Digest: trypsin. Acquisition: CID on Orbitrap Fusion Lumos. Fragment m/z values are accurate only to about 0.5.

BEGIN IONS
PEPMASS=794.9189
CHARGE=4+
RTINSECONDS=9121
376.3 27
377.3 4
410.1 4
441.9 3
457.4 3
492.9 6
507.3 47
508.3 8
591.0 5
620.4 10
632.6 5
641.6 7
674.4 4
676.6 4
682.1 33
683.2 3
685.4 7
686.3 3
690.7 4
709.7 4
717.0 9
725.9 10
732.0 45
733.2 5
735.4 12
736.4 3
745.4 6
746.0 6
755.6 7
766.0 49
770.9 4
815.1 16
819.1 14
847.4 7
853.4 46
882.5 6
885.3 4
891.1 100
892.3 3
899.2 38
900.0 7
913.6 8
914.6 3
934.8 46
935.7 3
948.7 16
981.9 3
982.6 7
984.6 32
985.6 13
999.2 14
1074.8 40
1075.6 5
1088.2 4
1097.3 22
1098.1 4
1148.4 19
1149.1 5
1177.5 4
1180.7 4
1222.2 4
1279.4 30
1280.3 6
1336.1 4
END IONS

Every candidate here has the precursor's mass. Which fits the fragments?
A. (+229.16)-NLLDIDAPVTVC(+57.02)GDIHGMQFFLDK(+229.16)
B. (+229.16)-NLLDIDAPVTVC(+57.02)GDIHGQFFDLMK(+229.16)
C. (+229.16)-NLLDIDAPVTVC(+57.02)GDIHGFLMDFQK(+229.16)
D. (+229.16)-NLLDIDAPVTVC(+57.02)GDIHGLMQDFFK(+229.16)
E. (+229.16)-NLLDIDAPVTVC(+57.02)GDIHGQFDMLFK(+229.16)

B fits best. Tally of matched b and y ions: 18 for A, 26 for B, 18 for C, 17 for D and 21 for E.

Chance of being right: 0.99
Ions assigned: 376.3 -> y1 | 377.3 -> y1 isotope | 457.4 -> b2 | 507.3 -> y2 | 508.3 -> y2 isotope | 620.4 -> y3 | 685.4 -> b4 | 686.3 -> b4 isotope | 732.0 -> y17 3+ | 735.4 -> y4 | 736.4 -> y4 isotope | 770.9 -> b12 2+ | 819.1 -> y12 2+ | 882.5 -> y5 | 899.2 -> y13 2+ | 948.7 -> y14 2+ | 984.6 -> b7 | 985.6 -> b7 isotope | 999.2 -> y15 2+ | 1074.8 -> b18 2+ | 1097.3 -> y17 2+ | 1148.4 -> b19 2+ | 1180.7 -> b9 | 1279.4 -> b21 2+